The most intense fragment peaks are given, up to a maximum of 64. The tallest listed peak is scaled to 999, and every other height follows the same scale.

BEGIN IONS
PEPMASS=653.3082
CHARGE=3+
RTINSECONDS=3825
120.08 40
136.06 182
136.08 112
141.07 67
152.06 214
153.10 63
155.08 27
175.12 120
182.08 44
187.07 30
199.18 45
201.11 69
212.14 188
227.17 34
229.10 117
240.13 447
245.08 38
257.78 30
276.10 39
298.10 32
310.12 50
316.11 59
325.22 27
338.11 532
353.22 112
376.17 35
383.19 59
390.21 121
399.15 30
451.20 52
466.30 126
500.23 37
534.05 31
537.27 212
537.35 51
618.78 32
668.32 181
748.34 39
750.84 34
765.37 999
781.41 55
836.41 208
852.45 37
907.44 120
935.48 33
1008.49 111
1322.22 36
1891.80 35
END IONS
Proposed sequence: S[Phospho]AVLLADEATAAPMFTNR
Reliability: near certain
Formula: C81H133N22O30PS
Calculated monoisotopic mass: 1956.9016 Da
Mass error: +0.6 ppm
Share of listed intensity explained: 77%
Cleavages seen: 10 of 17
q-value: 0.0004
Protein match: A-kinase anchor protein 13 (Akap13, E9Q394)
Location: 1839-1856
Residues the ladder does not order: S1-V3, L5-A9, T16-N17
Annotation:
m/z 120.08: imm(F)
m/z 141.07: b(2)-H3PO4
m/z 175.12: y(1)
m/z 187.07: int(AD)
m/z 199.18: int(LL-CO)
m/z 201.11: int(PM-CO)
m/z 227.17: int(LL)
m/z 229.10: int(PM)
m/z 240.13: b(3)-H3PO4
m/z 245.08: int(DE)
m/z 298.10: int(ADE-H2O)
m/z 310.12: a(3)
m/z 316.11: int(ADE)
m/z 338.11: b(3)
m/z 353.22: b(4)-H3PO4
m/z 376.17: int(PMF)
m/z 383.19: y(6)++
m/z 390.21: y(3)
m/z 451.20: b(4)
m/z 466.30: b(5)-H3PO4
m/z 537.27: y(4)
m/z 668.32: y(5)
m/z 748.34: y(6)-NH3
m/z 765.37: y(6)
m/z 781.41: b(8)-H3PO4
m/z 836.41: y(7)
m/z 852.45: b(9)-H3PO4
m/z 907.44: y(8)
m/z 1008.49: y(9)

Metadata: Origin (species): Mus musculus. Experimental condition: material: CD11b+ myeloid bone marrow cells; genotype: Ptpn11 D61G heterozygous; time: 2 h; medium: serum-free medium; extract: TiO2-enriched phosphopeptides. Digest: trypsin. The instrument was Q Exactive.